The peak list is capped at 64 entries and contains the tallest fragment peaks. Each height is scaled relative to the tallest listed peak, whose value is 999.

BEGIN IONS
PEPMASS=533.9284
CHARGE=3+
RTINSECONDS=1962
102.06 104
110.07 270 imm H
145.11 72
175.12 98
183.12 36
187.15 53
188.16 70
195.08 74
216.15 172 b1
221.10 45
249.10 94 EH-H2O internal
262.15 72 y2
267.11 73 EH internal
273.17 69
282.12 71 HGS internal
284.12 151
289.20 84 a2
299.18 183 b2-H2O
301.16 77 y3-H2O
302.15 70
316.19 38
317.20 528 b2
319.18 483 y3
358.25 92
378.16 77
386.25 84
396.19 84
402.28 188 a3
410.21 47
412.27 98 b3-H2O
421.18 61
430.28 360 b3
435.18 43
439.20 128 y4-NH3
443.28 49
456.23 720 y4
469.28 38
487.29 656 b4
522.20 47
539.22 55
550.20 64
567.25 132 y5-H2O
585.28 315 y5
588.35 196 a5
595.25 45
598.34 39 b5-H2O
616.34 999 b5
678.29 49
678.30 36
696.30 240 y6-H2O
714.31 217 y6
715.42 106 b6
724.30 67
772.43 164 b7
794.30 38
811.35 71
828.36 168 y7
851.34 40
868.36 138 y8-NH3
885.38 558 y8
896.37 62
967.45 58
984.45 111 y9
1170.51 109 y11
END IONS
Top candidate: [iTRAQ4plex]-ATIGEVGNEEHGSR 99%
Modified residues: an iTRAQ 4-plex tag on the N-terminus
Molecular formula: C62[13C]3H106N21[15N]O25
Theoretical neutral mass: 1598.7770 Da
Error: -8.5 ppm
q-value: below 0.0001

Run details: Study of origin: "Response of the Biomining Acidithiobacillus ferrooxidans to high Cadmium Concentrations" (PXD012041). The sample under study is from Acidithiobacillus ferrooxidans ATCC 53993. The study asks how the biomining acidophile Acidithiobacillus ferrooxidans ATCC 53993 copes with high cadmium concentrations. Cells grown without cadmium, cells adapted to 100 mM CdSO4 and cells given a 60 min shock in 75 mM CdSO4 were compared by iTRAQ 4-plex quantitative proteomics. The three labelled samples were pooled into one mix, which was injected three times as technical replicates. The sample: strain: ATCC 53993; material: cells; itraq mix: control (114), adapted to 100 mM CdSO4 (115), 60 min shock in 75 mM CdSO4 (116). Digestion protease: trypsin. Spectrometer: TripleTOF 5600.